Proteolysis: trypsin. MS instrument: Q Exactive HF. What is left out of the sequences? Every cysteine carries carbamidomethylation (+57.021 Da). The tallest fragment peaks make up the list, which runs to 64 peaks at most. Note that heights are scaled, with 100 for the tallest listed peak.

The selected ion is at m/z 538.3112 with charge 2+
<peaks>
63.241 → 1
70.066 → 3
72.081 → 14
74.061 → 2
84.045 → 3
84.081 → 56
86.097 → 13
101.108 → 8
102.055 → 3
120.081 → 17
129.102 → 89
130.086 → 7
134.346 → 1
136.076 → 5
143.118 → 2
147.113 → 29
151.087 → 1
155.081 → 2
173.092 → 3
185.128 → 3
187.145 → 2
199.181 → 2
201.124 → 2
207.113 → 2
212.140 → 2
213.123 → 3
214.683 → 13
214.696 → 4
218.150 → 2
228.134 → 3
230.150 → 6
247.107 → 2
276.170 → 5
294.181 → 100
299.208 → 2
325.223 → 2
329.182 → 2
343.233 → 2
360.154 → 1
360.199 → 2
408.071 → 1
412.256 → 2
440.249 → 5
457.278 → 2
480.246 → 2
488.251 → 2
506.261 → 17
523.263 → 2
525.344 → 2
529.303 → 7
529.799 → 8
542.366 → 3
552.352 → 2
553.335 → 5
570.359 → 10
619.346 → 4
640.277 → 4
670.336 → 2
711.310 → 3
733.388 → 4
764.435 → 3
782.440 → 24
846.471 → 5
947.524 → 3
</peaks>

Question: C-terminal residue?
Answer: Residue: lysine (K).

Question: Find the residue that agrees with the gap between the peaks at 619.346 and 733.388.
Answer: Subtraction gives 114.042, which matches the residue mass of asparagine (N) (114.043).

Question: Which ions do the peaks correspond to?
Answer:
imm. P: 70.066
imm. T: 74.061
imm. K-NH3: 84.081
imm. L/I: 86.097
a1: 101.108
imm. F: 120.081
y1-H2O: 129.102
y1-NH3: 130.086
y1: 147.113
b2-H2O: 212.140
b2-NH3: 213.123
int. LN: 228.134
b2: 230.150
y2-H2O: 276.170
y2: 294.181
b3-H2O: 325.223
int. TLN: 329.182
b3: 343.233
int. PDF: 360.154
b4-NH3: 440.249
b4: 457.278
y4-H2O: 488.251
y4: 506.261
prec-H2O++: 529.303
prec-NH3++: 529.799
a5: 542.366
b5-H2O: 552.352
b5-NH3: 553.335
b5: 570.359
y5: 619.346
y6: 733.388
b7-H2O: 764.435
b7: 782.440
y7: 846.471
y8: 947.524

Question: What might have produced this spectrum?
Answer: KTLNLPDFK (almost certain)

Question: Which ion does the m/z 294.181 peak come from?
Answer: The peak at m/z 294.181 comes from y2, that is, the last 2 residues (FK), charge 1+.

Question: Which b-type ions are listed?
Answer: b2, b3, b4, b5 and b7.

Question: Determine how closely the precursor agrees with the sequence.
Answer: Using the theoretical m/z of 538.3109, one obtains an error of +0.5 ppm.

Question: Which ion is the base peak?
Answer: That's y2 at m/z 294.181, in other words the last 2 residues (FK), charge 1+.